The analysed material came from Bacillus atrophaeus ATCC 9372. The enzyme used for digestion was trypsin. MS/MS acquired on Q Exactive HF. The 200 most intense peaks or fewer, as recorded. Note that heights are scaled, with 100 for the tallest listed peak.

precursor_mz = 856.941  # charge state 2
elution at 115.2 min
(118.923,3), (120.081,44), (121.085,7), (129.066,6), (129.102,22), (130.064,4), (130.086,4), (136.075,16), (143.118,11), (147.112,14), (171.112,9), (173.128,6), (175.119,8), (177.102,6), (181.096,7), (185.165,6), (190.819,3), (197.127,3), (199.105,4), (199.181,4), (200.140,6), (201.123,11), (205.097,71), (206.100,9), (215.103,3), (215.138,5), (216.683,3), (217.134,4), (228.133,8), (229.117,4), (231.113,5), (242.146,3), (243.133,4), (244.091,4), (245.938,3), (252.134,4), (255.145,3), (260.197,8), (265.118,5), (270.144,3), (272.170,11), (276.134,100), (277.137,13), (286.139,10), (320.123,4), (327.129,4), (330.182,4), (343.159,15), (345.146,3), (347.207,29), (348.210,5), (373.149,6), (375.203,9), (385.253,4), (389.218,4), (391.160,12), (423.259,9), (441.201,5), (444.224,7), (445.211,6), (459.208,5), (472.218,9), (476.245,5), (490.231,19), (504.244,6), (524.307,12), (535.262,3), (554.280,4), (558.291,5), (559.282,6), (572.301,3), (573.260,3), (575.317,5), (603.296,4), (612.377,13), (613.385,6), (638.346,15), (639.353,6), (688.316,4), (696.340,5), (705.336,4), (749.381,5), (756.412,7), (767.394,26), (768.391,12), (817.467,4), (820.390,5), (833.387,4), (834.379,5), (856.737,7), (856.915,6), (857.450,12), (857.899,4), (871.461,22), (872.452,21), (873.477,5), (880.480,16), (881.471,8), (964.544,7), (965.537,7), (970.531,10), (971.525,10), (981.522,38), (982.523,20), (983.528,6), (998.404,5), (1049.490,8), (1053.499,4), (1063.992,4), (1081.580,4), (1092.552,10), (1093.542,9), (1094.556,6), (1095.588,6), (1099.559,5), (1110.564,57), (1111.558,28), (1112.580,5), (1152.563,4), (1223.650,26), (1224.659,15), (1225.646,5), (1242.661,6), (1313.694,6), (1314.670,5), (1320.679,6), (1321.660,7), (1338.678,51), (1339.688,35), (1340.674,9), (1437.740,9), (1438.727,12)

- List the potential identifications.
  FGAVDIETIENTYLK (confident, 99%)

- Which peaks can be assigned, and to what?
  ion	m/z
y1 +K	147.11
y2 +L	260.20
y3 +Y	423.26
y4 +T	524.31
y5 +N	638.35
y6 +E	767.39
y7 +I	880.48
y8 +T	981.52
y9 +E	1110.56
y10 +I	1223.65
y11 +D	1338.68
y12 +V	1437.74
b2 +FG	205.10
b3 +A	276.13
b4 +V	375.20
b5 +D	490.23
y1-H2O	129.10
y1-NH3	130.09
y6-H2O	749.38
y9-H2O	1092.55
y9-NH3	1093.54
y11-H2O	1320.68
y11-NH3	1321.66
b5-H2O	472.22
a2	177.10
a4	347.21
internal GA	129.07
internal AV-CO	143.12
internal AV	171.11
internal TI-H2O	197.13
internal DI-CO	201.12
internal VD	215.10
internal TI	215.14
internal GAV	228.13
internal DI	229.12
internal IE	243.13
internal EN	244.09
internal TY	265.12
internal AVD	286.14
internal GAVD	343.16
internal DIET	459.21
immonium F	120.08
immonium Y	136.08
immonium F+i	121.09
b2+i	206.10
b3+i	277.14
a4+i	348.21
y5+i	639.35
y6+i	768.39
y8+i	982.52
y8+2i	983.53
y9+i	1111.56
y10+i	1224.66
y11+i	1339.69